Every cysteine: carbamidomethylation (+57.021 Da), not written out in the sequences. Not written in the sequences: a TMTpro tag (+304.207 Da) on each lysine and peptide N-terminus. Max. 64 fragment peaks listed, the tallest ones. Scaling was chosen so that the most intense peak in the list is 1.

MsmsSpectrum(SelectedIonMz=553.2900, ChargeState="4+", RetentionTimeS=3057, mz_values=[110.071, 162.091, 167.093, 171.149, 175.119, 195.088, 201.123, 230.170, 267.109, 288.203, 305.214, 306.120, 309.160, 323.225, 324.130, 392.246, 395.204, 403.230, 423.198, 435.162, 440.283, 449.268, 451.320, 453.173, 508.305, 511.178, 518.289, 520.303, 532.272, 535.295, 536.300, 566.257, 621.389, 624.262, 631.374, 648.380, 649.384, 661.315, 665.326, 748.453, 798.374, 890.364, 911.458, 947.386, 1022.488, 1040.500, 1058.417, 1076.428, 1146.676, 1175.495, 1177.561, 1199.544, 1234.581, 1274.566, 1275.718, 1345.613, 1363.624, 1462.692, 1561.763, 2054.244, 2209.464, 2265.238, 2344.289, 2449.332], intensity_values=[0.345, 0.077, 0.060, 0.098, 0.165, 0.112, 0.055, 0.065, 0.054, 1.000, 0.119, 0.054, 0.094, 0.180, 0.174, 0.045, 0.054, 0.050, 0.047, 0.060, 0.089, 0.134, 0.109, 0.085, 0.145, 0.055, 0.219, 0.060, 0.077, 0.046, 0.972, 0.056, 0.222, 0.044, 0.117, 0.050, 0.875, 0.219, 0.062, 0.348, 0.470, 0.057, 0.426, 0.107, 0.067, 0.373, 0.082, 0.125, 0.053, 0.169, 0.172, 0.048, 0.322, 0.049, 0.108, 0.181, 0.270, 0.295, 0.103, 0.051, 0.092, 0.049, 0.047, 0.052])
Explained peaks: 175.12 -> y1 +R, 288.20 -> y2 +I, 403.23 -> y3 +D, 532.27 -> y4 +E, 661.32 -> y5 +E, 798.37 -> y6 +H, 911.46 -> y7 +L, 1040.50 -> y8 +E, 1177.56 -> y9 +H, 1234.58 -> y10 +G, 1363.62 -> y11 +E, 1462.69 -> y12 +V, 1561.76 -> y13 +V, 392.25 -> b1 +S, 449.27 -> b2 +G, 536.30 -> b3 +S, 649.38 -> b4 +I, 748.45 -> b5 +V, 1022.49 -> y8-H2O, 1345.61 -> y11-H2O, 518.29 -> b3-H2O, 631.37 -> b4-H2O, 508.31 -> a3, 621.39 -> a4, 167.09 -> GH-CO internal, 195.09 -> GH internal, 201.12 -> SI internal, 267.11 -> HE internal, 306.12 -> EGH-H2O internal, 324.13 -> EGH internal, 423.20 -> VEGH internal, 453.17 -> EGHE internal, 511.18 -> HEED internal, 110.07 -> Imm-H, 305.21 -> whole tag
Top candidate: SGSIVVEGHELHEEDIR [confident]
Molecular formula: C88[13C]7H153N25[15N]2O33; Precursor mass error: +0.4 ppm; Intensity explained: 79%; Source protein: Isoleucine--tRNA ligase, cytoplasmic (Iars1, F1LS86); Protein positions: 930-946; Species: Rattus norvegicus; Neutral mass: 2209.131 Da; Order not fixed by the main ion series: none

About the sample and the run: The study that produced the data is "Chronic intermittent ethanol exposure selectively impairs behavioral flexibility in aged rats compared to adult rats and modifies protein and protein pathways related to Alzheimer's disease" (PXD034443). This sample is of Rattus norvegicus origin. The sample: material: hippocampus; time: young adult (8 weeks old at start); tmt mix: ethanol gavage and water gavage rats; fraction: 8. The protease here was trypsin. Acquired on Q Exactive HF.